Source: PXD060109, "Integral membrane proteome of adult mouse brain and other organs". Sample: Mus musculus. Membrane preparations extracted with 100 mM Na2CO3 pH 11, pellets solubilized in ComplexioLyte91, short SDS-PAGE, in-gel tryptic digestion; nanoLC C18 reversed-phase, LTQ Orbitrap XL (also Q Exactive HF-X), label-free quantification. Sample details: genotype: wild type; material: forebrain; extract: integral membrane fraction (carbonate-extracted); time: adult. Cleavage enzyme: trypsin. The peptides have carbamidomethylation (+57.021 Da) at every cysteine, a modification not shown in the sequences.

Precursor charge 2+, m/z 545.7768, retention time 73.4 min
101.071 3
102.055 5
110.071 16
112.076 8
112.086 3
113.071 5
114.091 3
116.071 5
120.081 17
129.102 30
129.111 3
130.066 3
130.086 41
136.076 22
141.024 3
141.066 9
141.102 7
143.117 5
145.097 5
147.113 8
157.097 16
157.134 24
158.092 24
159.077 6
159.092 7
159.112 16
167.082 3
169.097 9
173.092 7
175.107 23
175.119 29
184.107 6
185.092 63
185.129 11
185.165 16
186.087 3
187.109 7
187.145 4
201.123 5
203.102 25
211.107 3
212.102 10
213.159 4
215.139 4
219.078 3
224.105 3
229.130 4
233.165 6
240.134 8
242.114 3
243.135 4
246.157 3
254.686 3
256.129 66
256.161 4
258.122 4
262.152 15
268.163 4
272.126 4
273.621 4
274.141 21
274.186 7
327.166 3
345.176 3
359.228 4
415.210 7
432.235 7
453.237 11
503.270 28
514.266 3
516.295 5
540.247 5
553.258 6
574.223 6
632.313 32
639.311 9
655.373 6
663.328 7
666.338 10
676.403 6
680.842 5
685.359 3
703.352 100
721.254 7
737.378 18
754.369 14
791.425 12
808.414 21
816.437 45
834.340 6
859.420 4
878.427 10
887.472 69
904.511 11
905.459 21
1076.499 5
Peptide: NAPAALCAFR (confidence 90%)
Mods: only the fixed ones; Chemical formula: C47H75N15O13S; Monoisotopic mass: 1089.5389 Da; Precursor error: +0.1 ppm; Bonds covered: 6 of 9; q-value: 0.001; Protein match: Plexin-D1 (Plxnd1, Q3UH93); Taxon: Mus musculus; Order not fixed by the main ion series: N1-A2, C7-F9
Annotation: 112.09 (imm(R-NH3)), 120.08 (imm(F)), 158.09 (a2), 175.12 (y1), 186.09 (b2), 453.24 (y8++), 553.26 (y4), 666.34 (y5), 737.38 (y6), 808.41 (y7), 905.46 (y8)